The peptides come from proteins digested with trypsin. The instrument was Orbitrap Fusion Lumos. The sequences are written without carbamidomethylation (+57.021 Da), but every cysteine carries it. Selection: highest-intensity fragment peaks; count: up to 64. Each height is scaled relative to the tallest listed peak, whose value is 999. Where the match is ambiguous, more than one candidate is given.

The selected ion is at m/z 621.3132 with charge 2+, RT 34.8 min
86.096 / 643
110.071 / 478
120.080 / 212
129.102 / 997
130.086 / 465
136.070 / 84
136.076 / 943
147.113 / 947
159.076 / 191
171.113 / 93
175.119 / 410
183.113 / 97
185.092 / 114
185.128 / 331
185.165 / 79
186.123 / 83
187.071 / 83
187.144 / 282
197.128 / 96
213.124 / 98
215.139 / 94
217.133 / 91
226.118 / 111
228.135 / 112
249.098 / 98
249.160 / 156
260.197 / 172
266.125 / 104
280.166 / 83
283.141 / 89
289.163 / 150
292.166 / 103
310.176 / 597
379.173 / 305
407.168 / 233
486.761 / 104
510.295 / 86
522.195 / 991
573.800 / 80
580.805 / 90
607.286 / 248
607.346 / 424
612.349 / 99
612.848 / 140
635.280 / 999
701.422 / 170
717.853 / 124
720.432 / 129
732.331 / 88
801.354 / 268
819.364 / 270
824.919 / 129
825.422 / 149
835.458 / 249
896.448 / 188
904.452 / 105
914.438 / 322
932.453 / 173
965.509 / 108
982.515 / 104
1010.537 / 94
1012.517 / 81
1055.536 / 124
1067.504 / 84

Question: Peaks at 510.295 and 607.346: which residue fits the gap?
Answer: The difference is 97.051, which corresponds to proline (P), residue mass 97.053.

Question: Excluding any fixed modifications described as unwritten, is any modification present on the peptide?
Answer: Yes, as follows: cyclisation to pyroglutamate on the N-terminus.

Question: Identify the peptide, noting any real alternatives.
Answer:
1) [Gln->pyro-Glu]-QTGHDLPSLYK (prob. 99%)

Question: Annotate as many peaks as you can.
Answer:
b6 635.280
y1-H2O 129.102
b5 522.195
y1 147.113
immonium Y 136.076
immonium L/I 86.096
y2 310.176
immonium H 110.071
y1-NH3 130.086
y5 607.346
b9-H2O 914.438
a4 379.173
b8 819.364
b8-H2O 801.354
y7 835.458
a6 607.286
b4 407.168
int(TG) 159.076
b9 932.453
y6 720.432
a2 185.092
a9 904.452
y8++ 486.761
y2-H2O 292.166
b7 732.331
y4 510.295
y9-NH3 1012.517

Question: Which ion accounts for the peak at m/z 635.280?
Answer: Ion: b6. m/z: 635.280. Corresponds to the first 6 residues (QTGHDL), charge 1+.

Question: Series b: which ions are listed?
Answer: b4, b5, b6, b7, b8 and b9.

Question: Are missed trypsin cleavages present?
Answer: None present.

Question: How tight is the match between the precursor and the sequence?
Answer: Calculated m/z 621.3117 implies an error of +2.5 ppm.